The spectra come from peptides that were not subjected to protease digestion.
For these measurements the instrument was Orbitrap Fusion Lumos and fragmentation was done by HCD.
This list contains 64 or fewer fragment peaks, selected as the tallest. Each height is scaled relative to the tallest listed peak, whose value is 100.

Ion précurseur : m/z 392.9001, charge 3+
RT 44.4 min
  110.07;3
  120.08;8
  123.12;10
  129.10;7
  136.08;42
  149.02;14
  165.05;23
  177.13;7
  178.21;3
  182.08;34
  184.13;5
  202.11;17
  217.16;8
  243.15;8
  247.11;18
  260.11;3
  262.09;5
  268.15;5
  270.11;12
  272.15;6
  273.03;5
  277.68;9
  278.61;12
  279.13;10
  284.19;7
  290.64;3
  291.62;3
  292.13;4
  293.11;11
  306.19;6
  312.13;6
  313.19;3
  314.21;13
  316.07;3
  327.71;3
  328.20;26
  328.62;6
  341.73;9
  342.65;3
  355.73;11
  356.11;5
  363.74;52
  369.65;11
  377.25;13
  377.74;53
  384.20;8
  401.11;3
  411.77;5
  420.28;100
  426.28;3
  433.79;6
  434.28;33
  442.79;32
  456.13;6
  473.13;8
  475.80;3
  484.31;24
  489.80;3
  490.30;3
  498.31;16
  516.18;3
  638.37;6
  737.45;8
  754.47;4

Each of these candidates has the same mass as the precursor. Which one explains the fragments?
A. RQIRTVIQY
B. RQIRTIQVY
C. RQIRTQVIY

Answer A: RQIRTVIQY.

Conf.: very strong, 99%
Assigned peaks: {"imm(Y)": 136.08, "y1": 182.08, "b4(2+)": 277.68, "y2-18": 292.13, "y2-17": 293.11, "internal-TVI": 314.21, "b5(2+)": 328.20, "b6(2+)": 377.74, "b7(2+)": 434.28, "b8-17(2+)": 489.80, "b8-17(2+) M+1": 490.30, "b8(2+)": 498.31, "b5-17": 638.37, "b6-17": 737.45, "b6": 754.47}